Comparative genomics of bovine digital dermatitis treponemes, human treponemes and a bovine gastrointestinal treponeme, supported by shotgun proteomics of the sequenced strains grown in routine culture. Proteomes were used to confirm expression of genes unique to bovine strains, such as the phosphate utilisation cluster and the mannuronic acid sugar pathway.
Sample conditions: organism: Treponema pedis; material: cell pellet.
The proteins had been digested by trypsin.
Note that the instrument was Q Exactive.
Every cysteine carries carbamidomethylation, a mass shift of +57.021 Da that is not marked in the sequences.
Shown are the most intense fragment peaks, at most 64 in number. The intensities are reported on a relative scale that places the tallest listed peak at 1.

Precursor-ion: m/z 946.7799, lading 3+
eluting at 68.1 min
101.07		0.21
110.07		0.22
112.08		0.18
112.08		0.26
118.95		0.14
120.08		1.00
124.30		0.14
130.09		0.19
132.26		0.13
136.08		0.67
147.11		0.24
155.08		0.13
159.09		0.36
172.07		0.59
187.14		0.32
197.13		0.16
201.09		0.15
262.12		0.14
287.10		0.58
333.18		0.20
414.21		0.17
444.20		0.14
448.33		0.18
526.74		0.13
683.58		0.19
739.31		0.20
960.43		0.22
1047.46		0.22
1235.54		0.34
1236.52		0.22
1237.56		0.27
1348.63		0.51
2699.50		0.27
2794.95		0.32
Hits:
- NGDFNWITLQSDVLSTSHFEVDGEK: 90%
Monoisotopic mass: 2837.3144 Da; Mass error: +1.2 ppm; Explained intensity: 55%; Backbone bonds with an ion: 8 of 24; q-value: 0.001; Protein match: Alpha-2-macroglobulin domain-containing protein (TPE_2584, S6A540); Position in protein: 601-625; Precursor neutral mass: 2837.318 Da; Order not fixed by the main ion series: N1-G2, F4-V13, S15-T16, H18-D22, G23-E24
What each peak is:
- 101.07: immonium Q
- 110.07: immonium H
- 120.08: immonium F
- 130.09: y_1-17
- 147.11: y_1
- 159.09: immonium W
- 172.07: b_2
- 262.12: internal FN
- 287.10: b_3
- 333.18: y_3
- 414.21: internal NWI
- 960.43: y_8
- 1047.46: y_9
- 1235.54: y_11
- 1348.63: y_12